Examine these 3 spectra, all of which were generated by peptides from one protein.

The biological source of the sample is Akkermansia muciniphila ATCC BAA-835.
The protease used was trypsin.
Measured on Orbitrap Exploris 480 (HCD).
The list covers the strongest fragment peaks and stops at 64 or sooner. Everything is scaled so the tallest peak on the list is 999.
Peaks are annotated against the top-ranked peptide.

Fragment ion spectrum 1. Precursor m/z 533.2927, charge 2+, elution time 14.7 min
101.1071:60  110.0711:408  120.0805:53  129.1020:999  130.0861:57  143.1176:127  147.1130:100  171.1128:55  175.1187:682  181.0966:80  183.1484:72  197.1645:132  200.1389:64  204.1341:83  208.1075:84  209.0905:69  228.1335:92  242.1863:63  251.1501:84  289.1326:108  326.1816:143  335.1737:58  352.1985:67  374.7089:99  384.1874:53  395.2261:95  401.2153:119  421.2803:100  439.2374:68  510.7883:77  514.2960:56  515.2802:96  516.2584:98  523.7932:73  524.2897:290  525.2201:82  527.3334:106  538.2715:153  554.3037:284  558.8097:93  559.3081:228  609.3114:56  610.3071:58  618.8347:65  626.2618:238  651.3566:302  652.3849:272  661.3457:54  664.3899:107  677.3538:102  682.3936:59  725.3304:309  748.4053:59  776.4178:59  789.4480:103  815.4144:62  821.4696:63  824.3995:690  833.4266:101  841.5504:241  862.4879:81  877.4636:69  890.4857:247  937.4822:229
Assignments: 147.1130 y1 +K, 204.1341 y2 +G, 335.1737 y3 +M, 525.2201 y5 +SC, 626.2618 y6 +T, 725.3304 y7 +V, 824.3995 y8 +V, 937.4822 y9 +I, 242.1863 b2 +KI, 129.1020 y1-H2O, 130.0861 y1-NH3, 101.1071 a1, 524.2897 precursor-H2O 2+
Interpretation: KIVVTSCMGK
Est. probability: 99%

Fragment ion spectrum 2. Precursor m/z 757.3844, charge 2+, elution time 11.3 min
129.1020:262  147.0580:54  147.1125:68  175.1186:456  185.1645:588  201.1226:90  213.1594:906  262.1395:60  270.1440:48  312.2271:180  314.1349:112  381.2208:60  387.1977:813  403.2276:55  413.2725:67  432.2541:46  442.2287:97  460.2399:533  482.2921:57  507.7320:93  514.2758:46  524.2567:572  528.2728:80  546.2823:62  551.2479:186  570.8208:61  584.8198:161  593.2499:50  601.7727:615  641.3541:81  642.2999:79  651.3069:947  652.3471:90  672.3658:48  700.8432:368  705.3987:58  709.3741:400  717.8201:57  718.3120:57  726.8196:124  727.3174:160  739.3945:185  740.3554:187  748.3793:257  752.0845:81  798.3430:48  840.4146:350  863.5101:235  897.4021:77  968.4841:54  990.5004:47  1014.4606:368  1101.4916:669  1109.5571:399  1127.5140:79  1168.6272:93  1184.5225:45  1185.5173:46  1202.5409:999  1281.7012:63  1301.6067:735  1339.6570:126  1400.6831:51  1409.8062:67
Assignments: 175.1186 y1 +R, 387.1977 y3 +PD, 524.2567 y4 +H, 652.3471 y5 +K, 709.3741 y6 +G, 840.4146 y7 +M, 1014.4606 y8 +C[+71.0371], 507.7320 y8 2+, 1101.4916 y9 +S, 551.2479 y9 2+, 1202.5409 y10 +T, 601.7727 y10 2+, 1301.6067 y11 +V, 651.3069 y11 2+, 1400.6831 y12 +V, 700.8432 y12 2+, 213.1594 b2 +IV, 312.2271 b3 +V, 413.2725 b4 +T, 990.5004 b9, 1339.6570 b12 +HPD, 1184.5225 y10-H2O, 1185.5173 y10-NH3, 642.2999 y11-H2O 2+, 482.2921 b5-H2O, 1109.5571 b10-H2O, 185.1645 a2, 748.3793 precursor-H2O 2+, 201.1226 int. VT
Interpretation: IVVTSC[+71.0371]MGKHPDR
Est. probability: 90%

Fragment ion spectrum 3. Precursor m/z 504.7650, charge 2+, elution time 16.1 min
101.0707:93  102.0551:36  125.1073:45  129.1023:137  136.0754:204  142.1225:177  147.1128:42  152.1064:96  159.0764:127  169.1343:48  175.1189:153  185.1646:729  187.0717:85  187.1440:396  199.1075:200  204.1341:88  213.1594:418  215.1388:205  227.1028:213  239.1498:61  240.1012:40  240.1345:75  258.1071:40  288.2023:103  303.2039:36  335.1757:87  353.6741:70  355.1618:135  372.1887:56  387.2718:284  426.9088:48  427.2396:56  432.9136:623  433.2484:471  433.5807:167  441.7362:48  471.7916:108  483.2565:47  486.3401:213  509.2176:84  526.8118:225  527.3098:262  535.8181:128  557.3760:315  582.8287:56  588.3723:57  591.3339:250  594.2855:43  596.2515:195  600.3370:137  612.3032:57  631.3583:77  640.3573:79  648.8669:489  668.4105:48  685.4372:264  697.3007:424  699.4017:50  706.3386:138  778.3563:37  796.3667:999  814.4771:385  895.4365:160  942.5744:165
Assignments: 147.1128 y1 +K, 204.1341 y2 +G, 335.1757 y3 +M, 509.2176 y4 +C[+71.0371], 596.2515 y5 +S, 697.3007 y6 +T, 796.3667 y7 +V, 895.4365 y8 +V, 213.1594 b2 +IV, 129.1023 y1-H2O, 778.3563 y7-H2O, 185.1646 a2
Interpretation: IVVTSC[+71.0371]MGK
Est. probability: 90%

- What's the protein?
  Large ribosomal subunit protein uL5 (rplE, B2UQM3).

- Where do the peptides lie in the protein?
  KIVVTSCMGK (35-44), IVVTSCMGK (36-44), IVVTSCMGKHPDR (36-48).

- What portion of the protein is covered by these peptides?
  14 of 193 amino acid residues (7%).